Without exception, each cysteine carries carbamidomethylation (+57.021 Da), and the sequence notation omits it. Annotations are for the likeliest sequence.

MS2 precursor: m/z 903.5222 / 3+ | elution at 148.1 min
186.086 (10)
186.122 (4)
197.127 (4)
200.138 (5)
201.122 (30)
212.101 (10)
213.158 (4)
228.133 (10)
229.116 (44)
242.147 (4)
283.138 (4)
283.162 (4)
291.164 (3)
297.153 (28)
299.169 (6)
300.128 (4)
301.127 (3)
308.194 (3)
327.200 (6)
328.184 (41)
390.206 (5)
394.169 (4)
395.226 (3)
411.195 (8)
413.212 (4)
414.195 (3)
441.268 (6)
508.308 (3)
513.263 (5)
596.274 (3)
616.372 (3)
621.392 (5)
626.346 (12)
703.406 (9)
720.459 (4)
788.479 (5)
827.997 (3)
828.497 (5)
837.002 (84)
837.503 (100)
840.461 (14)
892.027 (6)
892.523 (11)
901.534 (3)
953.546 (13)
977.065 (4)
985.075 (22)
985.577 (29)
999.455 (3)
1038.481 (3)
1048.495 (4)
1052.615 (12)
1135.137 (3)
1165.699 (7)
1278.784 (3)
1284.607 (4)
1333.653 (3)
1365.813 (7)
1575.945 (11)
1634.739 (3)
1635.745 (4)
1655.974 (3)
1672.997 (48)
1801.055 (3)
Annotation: y3 +SQR = 390.206, y5 +LL = 616.372, y6 +S = 703.406, y7 +H = 840.461, y8 +L = 953.546, y9 +V = 1052.615, y10 +L = 1165.699, y11 +L = 1278.784, y12 +S = 1365.813, y14 +PL = 1575.945, y14²⁺ = 788.479, y15 +P = 1672.997, y15²⁺ = 837.002, y16 +Q = 1801.055, y18²⁺ +PA = 985.075, b2 +DI = 229.116, b3 +V = 328.184, b4 +I = 441.268, b6 +NA = 626.346, y15-NH3 = 1655.974, y15-H2O²⁺ = 827.997, y15-NH3²⁺ = 828.497, y16-H2O²⁺ = 892.027, y16-NH3²⁺ = 892.523, a2 = 201.122, int NA = 186.086, int IN-CO = 200.138, int NP = 212.101, int IV = 213.158, int IN = 228.133, int ANP = 283.138, int PAQ = 297.153, int INA = 299.169, int NAN = 300.128, int PPL = 308.194, int VIN = 327.200, int PPLS = 395.226, int NPAQ = 411.195, int INAN = 413.212, int PPLSL = 508.308, int PPLSLL = 621.392, y15²⁺ 13C = 837.503, y18²⁺ 13C = 985.577
Plausible peptides:
1) DIVINANPAQPPLSLLVLHSLLSQR	very strong
Molecular formula: C122H206N34O35 | Monoisotopic mass: 2707.5385 Da | Mass error: +2.3 ppm | Bonds covered: 17 of 24 | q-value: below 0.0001 | Protein: Aminoacyl tRNA synthetase complex interacting multifunctional protein 2 (AIMP2, A0A671XE01) | Position in protein: 123-147 | Observed mass: 2707.545 Da | Order taken from the database: D1-I2, N5-A6, P8-A9, P12-L13, S23-R25

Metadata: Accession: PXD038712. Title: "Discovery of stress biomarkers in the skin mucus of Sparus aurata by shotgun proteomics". Species of origin: Sparus aurata. Experimental condition: material: skin mucus; treatment: hypoxia. Protease used: trypsin. MS/MS acquired on Q Exactive.